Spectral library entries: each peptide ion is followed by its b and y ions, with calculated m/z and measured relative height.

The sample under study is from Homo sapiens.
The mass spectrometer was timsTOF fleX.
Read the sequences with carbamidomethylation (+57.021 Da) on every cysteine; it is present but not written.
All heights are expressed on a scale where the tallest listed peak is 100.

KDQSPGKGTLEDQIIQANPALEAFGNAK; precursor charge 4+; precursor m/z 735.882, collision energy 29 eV
```
- 332.193: 19 y3
- 368.685: 2 y7++
- 372.188: 25 b3
- 389.214: 25 y4
- 506.775: 24 b10++
- 509.272: 100 y10++
- 536.283: 22 y5
- 566.293: 25 y11++
- 571.296: 36 b11++
- 601.812: 17 y12++
- 607.320: 36 y6
- 628.810: 27 b12++
- 665.841: 27 y13++
- 692.839: 6 b13++
- 736.362: 42 y7
- 741.389: 20 b7
- 749.381: 30 b14++
- 798.410: 8 b8
- 805.923: 40 b15++
- 849.446: 56 y8
- 869.952: 25 b16++
- 899.458: 22 b9
- 905.471: 30 b17++
- 920.484: 17 y9
- 962.492: 27 b18++
- 1017.536: 29 y10
- 1046.537: 20 b20++
- 1103.079: 2 b21++
- 1131.579: 11 y11
- 1141.585: 16 b11
- 1202.616: 15 y12
- 1330.675: 3 y13
```

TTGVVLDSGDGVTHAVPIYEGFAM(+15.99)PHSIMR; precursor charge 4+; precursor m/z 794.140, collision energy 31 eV
```
- 458.261: 65 b5
- 686.372: 50 b7
- 705.847: 100 b15++
- 832.900: 81 y14++
- 882.434: 79 y15++
- 887.423: 47 y7
- 1202.590: 9 b13
```

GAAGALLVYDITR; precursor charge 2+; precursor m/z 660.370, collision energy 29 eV
```
- 257.124: 28 b4
- 276.167: 24 y2
- 328.162: 69 b5
- 389.251: 30 y3
- 441.246: 94 b6
- 504.278: 55 y4
- 554.330: 72 b7
- 653.398: 22 b8
- 667.341: 78 y5
- 766.409: 100 y6
- 816.461: 15 b9
- 879.493: 91 y7
- 931.488: 17 b10
- 992.578: 30 y8
- 1044.572: 20 b11
- 1063.615: 28 y9
- 1120.636: 35 y10
- 1191.673: 16 y11
```

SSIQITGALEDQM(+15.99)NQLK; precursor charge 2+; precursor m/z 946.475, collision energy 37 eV
```
- 388.255: 86 y3
- 529.298: 73 b5
- 687.367: 72 b7
- 758.404: 100 b8
- 892.419: 90 y7
- 1021.462: 41 y8
- 1205.583: 43 y10
- 1262.604: 65 y11
```